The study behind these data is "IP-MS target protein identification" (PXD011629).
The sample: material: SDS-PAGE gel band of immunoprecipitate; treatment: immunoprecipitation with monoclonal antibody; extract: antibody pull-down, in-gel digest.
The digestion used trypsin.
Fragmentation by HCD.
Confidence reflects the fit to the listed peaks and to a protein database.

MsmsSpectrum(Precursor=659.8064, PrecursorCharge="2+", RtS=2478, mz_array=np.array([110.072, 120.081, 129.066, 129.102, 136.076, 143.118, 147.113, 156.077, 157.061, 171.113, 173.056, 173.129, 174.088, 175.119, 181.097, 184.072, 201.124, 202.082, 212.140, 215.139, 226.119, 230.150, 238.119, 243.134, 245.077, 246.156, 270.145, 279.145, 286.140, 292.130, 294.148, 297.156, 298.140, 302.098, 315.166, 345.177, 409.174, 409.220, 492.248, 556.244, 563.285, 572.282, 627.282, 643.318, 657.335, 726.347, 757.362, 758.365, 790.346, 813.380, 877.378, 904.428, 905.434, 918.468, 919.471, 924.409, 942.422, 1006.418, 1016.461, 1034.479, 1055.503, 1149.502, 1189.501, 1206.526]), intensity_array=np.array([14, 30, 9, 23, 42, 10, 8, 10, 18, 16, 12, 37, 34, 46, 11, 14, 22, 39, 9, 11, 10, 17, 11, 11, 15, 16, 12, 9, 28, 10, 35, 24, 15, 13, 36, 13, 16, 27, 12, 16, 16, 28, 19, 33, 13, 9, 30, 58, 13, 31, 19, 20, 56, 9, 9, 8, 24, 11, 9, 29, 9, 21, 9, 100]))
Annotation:
mz,ion
175.119,y1 +R
246.156,y2 +A
409.220,y3 +Y
572.282,y4 +Y
643.318,y5 +A
757.362,y6 +N
904.428,y7 +F
171.113,b2 +IG
286.140,b3 +D
143.118,a2
302.098,internal GDE
120.081,immonium F
136.076,immonium Y
Interpretation: IGDEFNAYYAR, 99%
Modifications: none | Formula: C60H83N15O19 | Precursor mass error: -0.5 ppm | Explained intensity: 25% | Bonds covered: 9 of 10 | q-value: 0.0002 | Taxon: Homo sapiens | Neutral mass: 1317.598 Da | Order not fixed by the main ion series: I1-G2